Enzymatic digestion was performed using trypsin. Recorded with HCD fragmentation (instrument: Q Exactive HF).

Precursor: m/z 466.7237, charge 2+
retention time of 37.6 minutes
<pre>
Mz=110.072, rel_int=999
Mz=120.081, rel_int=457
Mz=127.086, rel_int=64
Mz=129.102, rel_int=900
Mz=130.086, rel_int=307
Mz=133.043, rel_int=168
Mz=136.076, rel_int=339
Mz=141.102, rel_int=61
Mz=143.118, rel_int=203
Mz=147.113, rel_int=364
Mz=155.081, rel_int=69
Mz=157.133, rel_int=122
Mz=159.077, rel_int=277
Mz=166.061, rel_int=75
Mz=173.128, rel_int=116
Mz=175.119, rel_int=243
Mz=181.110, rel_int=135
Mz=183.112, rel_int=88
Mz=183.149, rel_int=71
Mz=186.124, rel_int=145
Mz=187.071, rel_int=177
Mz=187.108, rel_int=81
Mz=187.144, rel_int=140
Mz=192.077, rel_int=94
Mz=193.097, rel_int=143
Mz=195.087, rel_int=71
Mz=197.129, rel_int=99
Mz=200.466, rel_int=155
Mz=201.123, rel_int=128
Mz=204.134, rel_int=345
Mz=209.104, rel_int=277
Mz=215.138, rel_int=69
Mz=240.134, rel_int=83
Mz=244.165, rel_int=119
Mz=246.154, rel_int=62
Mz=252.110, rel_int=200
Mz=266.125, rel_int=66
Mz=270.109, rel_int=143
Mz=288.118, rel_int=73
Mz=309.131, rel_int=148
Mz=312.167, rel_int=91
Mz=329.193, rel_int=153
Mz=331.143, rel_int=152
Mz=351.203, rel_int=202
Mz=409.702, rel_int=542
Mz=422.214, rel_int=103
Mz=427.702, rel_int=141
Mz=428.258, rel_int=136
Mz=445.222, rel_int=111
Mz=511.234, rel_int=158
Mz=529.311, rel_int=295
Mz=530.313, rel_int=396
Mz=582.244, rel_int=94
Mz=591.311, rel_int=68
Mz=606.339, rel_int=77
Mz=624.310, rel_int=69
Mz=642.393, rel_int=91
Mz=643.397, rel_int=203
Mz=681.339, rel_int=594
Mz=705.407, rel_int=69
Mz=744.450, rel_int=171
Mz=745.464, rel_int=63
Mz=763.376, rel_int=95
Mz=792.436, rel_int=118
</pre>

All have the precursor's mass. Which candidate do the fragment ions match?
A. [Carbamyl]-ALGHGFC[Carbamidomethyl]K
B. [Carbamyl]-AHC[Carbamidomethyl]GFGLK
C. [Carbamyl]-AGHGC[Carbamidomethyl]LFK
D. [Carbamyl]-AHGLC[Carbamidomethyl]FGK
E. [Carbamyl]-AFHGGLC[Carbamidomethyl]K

D fits best. Matched fragment ions of the b and y series: 4 for A, 4 for B, 4 for C, 10 for D and 2 for E.

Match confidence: high
Identified fragments:
- 110.072: immonium H
- 120.081: immonium F
- 129.102: y1-H2O
- 130.086: y1-NH3
- 133.043: immonium C(cam)
- 147.113: y1
- 186.124: y2-H2O
- 187.108: y2-NH3
- 204.134: y2
- 252.110: b2
- 309.131: b3
- 331.143: int. GLC[Carbamidomethyl]
- 351.203: y3
- 409.702: y7²⁺
- 422.214: b4
- 511.234: y4
- 582.244: b5
- 681.339: y6